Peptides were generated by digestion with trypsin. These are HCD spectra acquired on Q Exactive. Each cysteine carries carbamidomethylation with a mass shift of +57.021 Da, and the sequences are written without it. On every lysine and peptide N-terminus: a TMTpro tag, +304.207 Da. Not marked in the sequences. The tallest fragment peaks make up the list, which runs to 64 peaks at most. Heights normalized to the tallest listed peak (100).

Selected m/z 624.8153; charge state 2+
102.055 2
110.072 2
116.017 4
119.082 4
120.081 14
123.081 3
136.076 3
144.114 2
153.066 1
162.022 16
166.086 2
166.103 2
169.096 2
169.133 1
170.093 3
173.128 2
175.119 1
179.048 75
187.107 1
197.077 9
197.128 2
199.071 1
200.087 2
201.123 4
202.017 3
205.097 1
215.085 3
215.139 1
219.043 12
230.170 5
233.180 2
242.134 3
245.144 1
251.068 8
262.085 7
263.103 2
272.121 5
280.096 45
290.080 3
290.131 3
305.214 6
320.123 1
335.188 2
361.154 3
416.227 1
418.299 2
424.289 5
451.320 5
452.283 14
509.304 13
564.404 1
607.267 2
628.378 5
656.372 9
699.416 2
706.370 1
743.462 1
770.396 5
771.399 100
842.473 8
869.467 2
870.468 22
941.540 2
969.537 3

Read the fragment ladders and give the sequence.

The precursor, m/z 624.8153 with charge state 2+, has neutral mass 1247.616 Da.

For the b series, read from the N-terminus and start from a proton (1.007):
b1 452.283: +451.276 = F with the terminal +304.21
b2 509.304: +57.021 = G
b3 656.372: +147.068 = F
b4 771.399: +115.027 = D
b5 870.468: +99.069 = V
b6 969.537: +99.069 = V
From the last b ion up to MH+ less water: 261.08 = a gap that may be C(+57.02) + T, or M(+15.99) + N (this step gives no order)

Combined: FGFDVV[261.08]. These steps give only the mass of each gap.

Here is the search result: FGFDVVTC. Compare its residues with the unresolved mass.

- TC[+57.0215]: calculated 261.078, observed 261.08
Whole peptide: calculated 1247.618 Da, measured 1247.616.

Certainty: 0.99
Matched peaks: 120.081 -> immonium F, 173.128 -> int. VT-CO, 179.048 -> y1, 201.123 -> int. VT, 205.097 -> int. GF, 262.085 -> y2-H2O, 263.103 -> int. FD, 280.096 -> y2, 305.214 -> tag ion, 320.123 -> int. GFD, 361.154 -> y3-H2O, 424.289 -> a1, 452.283 -> b1, 509.304 -> b2, 628.378 -> a3, 656.372 -> b3, 771.399 -> b4, 842.473 -> a5, 870.468 -> b5, 941.540 -> a6, 969.537 -> b6